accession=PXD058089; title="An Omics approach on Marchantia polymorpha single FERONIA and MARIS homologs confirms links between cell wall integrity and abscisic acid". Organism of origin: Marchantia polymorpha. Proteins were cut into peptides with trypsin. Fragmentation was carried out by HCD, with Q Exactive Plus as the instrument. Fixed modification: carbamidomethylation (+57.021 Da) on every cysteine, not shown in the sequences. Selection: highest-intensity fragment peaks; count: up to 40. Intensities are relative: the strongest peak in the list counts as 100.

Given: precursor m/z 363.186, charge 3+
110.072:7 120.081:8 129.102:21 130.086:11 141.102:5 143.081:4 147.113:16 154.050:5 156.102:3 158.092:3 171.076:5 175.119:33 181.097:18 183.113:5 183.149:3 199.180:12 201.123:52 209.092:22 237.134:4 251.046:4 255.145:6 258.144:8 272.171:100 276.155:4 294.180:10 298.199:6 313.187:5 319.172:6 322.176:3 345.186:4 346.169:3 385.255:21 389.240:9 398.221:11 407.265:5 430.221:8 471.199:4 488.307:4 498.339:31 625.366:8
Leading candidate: DLSM[Oxidation]HVLEK [0.99]
Backbone bonds with an ion: 6 of 8; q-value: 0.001; Neutral mass: 1086.536 Da; Order taken from the database: D1-L2, S3-M4
Fragment ions: 110.072 [H immonium] | 129.102 [y1-H2O] | 130.086 [y1-NH3] | 147.113 [y1] | 201.123 [a2] | 258.144 [y2-H2O] | 276.155 [y2] | 313.187 [y5^2+] | 389.240 [y3] | 398.221 [y7-CH4SO^2+] | 430.221 [y7^2+] | 471.199 [int SM[Oxidation]HV] | 488.307 [y4] | 625.366 [y5]